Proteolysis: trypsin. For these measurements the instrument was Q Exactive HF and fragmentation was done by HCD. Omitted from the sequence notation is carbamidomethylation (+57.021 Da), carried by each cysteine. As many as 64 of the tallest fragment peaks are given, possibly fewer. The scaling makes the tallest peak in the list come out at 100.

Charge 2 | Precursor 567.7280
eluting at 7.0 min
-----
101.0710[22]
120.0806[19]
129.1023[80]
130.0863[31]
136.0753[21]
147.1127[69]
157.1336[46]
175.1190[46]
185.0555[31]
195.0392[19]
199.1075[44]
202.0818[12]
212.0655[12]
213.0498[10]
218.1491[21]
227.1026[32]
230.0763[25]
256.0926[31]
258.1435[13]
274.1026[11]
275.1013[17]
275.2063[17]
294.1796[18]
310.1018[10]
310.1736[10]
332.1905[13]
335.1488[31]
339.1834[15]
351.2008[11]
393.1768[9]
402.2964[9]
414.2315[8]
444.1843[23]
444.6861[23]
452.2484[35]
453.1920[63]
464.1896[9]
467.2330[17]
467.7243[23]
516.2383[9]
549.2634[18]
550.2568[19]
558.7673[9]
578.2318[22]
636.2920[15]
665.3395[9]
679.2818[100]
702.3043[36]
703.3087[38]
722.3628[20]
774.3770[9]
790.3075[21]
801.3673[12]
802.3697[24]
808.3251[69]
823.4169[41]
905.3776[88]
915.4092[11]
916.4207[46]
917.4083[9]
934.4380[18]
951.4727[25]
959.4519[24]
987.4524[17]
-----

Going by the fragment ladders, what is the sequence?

A precursor at m/z 567.7280 with charge 2+ means a neutral mass of 1133.441 Da.

y ladder as read from the C-terminus, with water plus a proton (19.018) as the base:
y1 175.1190: +156.1012 = R
y2 335.1488: +160.0298 = C(+57.02)
y3 464.1896: +129.0408 = E
y4 578.2318: +114.0422 = N
y5 679.2818: +101.0500 = T
y6 808.3251: +129.0433 = E
y7 905.3776: +97.0525 = P
Gap from the last y ion to MH+: 229.07 = possibly D + N

So far the sequence reads <gap 229.07>PETNECR, with masses in place of the unread parts.

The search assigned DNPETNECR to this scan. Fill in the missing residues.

229.07 Da is DN, whose residues add up to 229.070.
Whole peptide: calculated 1133.441 Da, measured 1133.441.

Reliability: firm
Interpreted peaks: y1+ at 175.12, a2+ at 202.08, b2-H2O+ at 212.07, b2-NH3+ at 213.05, b2+ at 230.08, b3-NH3+ at 310.10, y2+ at 335.15, y7-H2O++ at 444.18, y7-H2O++ isotope at 444.69, y7++ at 453.19, y3+ at 464.19, y4+ at 578.23, y5+ at 679.28, y6-H2O+ at 790.31, y6+ at 808.33, y7+ at 905.38